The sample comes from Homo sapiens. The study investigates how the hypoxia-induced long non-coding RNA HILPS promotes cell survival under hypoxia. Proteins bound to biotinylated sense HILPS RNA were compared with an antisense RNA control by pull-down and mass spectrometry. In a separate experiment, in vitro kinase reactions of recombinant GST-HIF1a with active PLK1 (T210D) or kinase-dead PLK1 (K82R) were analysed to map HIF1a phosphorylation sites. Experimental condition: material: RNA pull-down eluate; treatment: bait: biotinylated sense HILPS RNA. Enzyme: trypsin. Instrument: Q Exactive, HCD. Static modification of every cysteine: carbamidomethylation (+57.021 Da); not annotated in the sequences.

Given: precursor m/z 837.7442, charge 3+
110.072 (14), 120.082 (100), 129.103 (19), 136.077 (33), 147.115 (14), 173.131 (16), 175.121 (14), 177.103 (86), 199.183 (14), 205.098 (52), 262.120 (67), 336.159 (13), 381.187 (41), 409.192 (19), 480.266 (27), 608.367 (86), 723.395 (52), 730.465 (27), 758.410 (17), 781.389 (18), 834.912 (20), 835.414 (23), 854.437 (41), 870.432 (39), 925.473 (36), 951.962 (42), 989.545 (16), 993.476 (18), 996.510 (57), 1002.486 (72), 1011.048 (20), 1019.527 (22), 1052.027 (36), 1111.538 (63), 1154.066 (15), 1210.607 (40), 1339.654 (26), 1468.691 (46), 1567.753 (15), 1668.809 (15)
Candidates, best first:
* GFGFVTYATVEEVDAAMN[Deamidated]ARPHK	99%
Elemental formula: C112H167N29O35S; Error: +8.3 ppm; Share of listed intensity explained: 83%; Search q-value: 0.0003
Ion assignments: {"147.115": "y1", "608.367": "y5", "723.395": "y6", "854.437": "y7", "925.473": "y8", "996.510": "y9", "1111.538": "y10", "1210.607": "y11", "1339.654": "y12", "1468.691": "y13", "1567.753": "y14", "1668.809": "y15", "834.912": "y15^2", "870.432": "y16^2", "951.962": "y17^2", "1002.486": "y18^2", "1052.027": "y19^2", "1154.066": "y21^2", "205.098": "b2", "262.120": "b3", "409.192": "b4", "129.103": "y1-18", "993.476": "y18-18^2", "177.103": "a2", "336.159": "int(TYA)", "110.072": "immonium H", "120.082": "immonium F", "136.077": "immonium Y", "835.414": "y15^2 iso1"}